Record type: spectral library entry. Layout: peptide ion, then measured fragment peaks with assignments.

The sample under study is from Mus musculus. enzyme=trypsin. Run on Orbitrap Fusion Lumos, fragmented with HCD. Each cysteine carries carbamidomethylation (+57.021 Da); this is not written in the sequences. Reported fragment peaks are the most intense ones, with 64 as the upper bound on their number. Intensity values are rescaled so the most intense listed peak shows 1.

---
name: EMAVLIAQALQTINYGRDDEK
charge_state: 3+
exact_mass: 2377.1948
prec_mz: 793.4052
peak_mz: [120.081,136.076,143.117,147.113,155.070,163.111,169.943,173.487,173.506,185.092,199.179,200.140,201.122,210.025,228.132,233.095,243.079,250.018,261.090,271.141,276.155,278.188,284.195,286.123,304.106,313.185,314.116,332.127,341.219,385.191,396.576,396.632,401.235,412.121,413.185,431.197,432.150,526.272,546.206,719.331,761.878,762.389,783.964,817.400,825.908,852.924,861.428,863.283,917.971,941.477,966.011,972.545,974.516,996.443,1024.544,1043.591,1059.561,1109.517,1129.605,1130.606,1131.629,1210.563,1338.635,1357.811]
ab: [0.141,0.095,0.119,0.130,0.152,0.144,0.076,0.725,0.348,0.197,0.189,0.125,0.112,0.160,0.102,0.271,0.129,0.179,0.181,0.092,0.237,0.072,0.092,0.090,0.077,0.115,0.225,0.352,0.092,0.299,0.095,0.312,0.093,0.160,0.375,0.121,0.218,0.143,0.231,0.145,0.220,0.094,0.188,0.204,0.295,0.139,0.707,0.144,0.711,0.096,0.102,0.165,1.000,0.232,0.179,0.114,0.248,0.186,0.119,0.158,0.142,0.350,0.125,0.111]
annotation: [null,"imm Y",null,"y(1)",null,null,null,null,null,null,null,"IN-CO internal",null,null,"IN internal","a(2)","b(2)-H2O",null,"b(2)","AQA internal","y(2)",null,"AVL internal",null,null,"IAQ internal","b(3)-H2O","b(3)",null,null,null,null,null,null,"b(4)-H2O","b(4)",null,"b(5)-H2O",null,"y(6)","y(13)^2",null,null,"y(14)-NH3^2","y(14)^2","y(15)-NH3^2","y(15)^2",null,"y(16)^2",null,null,null,"y(17)^2","y(8)",null,null,"y(19)^2","y(9)",null,null,null,"y(10)","y(11)",null]
Match confidence: almost certain